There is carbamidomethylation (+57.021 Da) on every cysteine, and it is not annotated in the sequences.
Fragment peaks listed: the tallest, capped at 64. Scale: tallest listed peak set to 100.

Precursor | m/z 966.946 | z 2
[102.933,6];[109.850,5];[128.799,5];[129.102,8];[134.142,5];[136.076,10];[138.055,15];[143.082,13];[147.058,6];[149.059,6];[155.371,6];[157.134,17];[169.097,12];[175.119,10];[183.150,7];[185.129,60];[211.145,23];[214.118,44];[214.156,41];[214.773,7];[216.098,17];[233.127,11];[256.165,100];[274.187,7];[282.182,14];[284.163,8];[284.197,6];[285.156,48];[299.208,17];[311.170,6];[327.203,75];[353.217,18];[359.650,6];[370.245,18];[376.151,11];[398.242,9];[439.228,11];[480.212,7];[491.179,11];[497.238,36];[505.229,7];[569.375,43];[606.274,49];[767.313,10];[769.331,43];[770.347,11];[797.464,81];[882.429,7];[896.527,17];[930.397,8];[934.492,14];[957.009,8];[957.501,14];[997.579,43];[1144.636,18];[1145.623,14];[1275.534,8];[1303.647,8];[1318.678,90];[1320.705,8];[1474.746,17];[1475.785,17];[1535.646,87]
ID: ALAAAPYDDYLYTAGDDK
Posterior probability: 0.99
Molecular formula: C87H125N19O31
Calculated monoisotopic mass: 1931.8789 Da
Matched intensity: 43%
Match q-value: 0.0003
Source protein: Uncharacterized protein (Tb10.70.4780, Q38BV9)
Measured neutral mass: 1931.877 Da
Annotated peaks:
m/z 256.165: b3
m/z 1535.646: y13
m/z 327.203: b4
m/z 185.129: b2
m/z 606.274: y6
m/z 214.118: int AAA
m/z 769.331: y7
m/z 370.245: a5
m/z 299.208: a4
m/z 157.134: a2
m/z 376.151: int PYD
m/z 491.179: int PYDD
m/z 136.076: imm. Y
m/z 398.242: b5
m/z 129.102: y1-18
m/z 1275.534: y11
m/z 882.429: y8
m/z 505.229: y5
m/z 311.170: int AAAP

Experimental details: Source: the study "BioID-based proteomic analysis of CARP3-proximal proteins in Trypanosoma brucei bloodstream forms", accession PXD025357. The analysed material came from Trypanosoma brucei. Sample details: material: cells; time: bloodstream form. Protein cleavage by trypsin. The data come from Q Exactive. Where isotope peaks gave a fragment's charge, it was converted to its singly charged m/z.